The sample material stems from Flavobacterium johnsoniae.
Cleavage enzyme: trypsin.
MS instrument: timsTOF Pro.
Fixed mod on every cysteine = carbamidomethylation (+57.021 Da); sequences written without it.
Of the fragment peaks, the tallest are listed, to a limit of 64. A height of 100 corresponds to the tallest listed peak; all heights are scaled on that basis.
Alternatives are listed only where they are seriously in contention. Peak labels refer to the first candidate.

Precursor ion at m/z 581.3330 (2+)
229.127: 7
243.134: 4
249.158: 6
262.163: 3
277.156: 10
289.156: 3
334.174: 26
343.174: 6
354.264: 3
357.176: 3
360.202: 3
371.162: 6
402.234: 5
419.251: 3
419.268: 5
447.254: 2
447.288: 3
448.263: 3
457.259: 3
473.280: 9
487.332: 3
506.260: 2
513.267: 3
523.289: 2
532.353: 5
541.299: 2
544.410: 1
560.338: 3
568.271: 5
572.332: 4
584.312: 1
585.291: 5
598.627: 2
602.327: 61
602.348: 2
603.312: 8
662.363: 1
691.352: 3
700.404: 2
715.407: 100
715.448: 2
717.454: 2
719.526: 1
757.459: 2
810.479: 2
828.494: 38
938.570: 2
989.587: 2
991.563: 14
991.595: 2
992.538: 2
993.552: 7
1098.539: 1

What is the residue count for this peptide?
It contains 10 residues.

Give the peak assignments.
360.202 is y3+ | 473.280 is y4+ | 602.327 is y5+ | 715.407 is y6+ | 828.494 is y7+ | 991.563 is y8+ | 334.174 is b3+ | 447.254 is b4+ | 560.338 is b5+ | 229.127 is y2-NH3+ | 343.174 is y3-NH3+ | 584.312 is y5-H2O+ | 585.291 is y5-NH3+ | 810.479 is y7-H2O+ | 572.332 is precursor-H2O++ | 243.134 is int. LE | 249.158 is int. IY-CO | 277.156 is int. IY | 357.176 is int. ELN

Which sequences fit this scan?
GIYLLELNAR
Probability correct: 99%
Alternative assignments: none